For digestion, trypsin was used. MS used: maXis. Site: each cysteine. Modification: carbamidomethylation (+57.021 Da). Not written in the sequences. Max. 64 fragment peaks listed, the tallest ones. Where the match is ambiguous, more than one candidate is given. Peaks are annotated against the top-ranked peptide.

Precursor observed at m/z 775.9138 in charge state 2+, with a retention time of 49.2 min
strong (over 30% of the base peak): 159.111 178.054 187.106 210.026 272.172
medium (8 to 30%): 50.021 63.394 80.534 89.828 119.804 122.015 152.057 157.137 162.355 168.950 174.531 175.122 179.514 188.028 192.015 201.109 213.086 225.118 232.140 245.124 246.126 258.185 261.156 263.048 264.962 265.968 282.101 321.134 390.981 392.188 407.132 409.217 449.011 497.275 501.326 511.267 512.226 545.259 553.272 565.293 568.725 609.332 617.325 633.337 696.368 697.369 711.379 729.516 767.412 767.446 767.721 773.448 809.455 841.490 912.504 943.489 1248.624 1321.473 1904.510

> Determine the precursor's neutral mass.
A neutral mass of 1549.813 Da follows from (m/z − 1.00728) × 2.

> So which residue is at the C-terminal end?
Arginine, written R.

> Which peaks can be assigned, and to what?
159.11 a2; 175.12 y1; 187.11 b2; 245.12 y2-NH3; 258.19 a3; 392.19 y3-NH3; 409.22 y3; 609.33 y5; 633.34 y11^2+; 696.37 y6; 767.41 parent-NH3^2+; 809.46 y7; 1248.62 y11-NH3

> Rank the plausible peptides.
SVVNGREISVTFSR, 99%

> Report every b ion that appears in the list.
b2.